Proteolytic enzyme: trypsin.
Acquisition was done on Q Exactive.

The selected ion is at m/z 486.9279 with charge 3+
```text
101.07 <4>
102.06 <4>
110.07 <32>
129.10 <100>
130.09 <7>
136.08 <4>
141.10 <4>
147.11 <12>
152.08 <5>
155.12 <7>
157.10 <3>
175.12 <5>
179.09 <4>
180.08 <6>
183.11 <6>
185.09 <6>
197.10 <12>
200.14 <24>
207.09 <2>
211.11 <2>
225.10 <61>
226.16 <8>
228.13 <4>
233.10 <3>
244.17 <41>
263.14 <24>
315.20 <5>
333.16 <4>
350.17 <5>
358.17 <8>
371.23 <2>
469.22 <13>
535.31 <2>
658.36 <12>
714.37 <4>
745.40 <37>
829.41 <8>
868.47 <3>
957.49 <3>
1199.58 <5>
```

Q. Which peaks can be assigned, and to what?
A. 147.11: y1 +K, 244.17: y2 +P, 315.20: y3 +A, 829.41: y8, 371.23: b3 +LKE, 745.40: b6 +MKD, 129.10: y1-H2O, 130.09: y1-NH3, 226.16: y2-H2O, 1199.58: y11-H2O, 101.07: Imm-Q, 102.06: Imm-E

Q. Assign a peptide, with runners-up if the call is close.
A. LKEMKDAEQAAPK (confidence 0.99)

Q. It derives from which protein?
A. Sec translocon accessory complex subunit YajC (yajC, A0A0B7GY68, Treponema phagedenis), residues 101 to 113.

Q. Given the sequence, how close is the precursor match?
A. The calculated value is m/z 486.9255, and the resulting error is +4.8 ppm.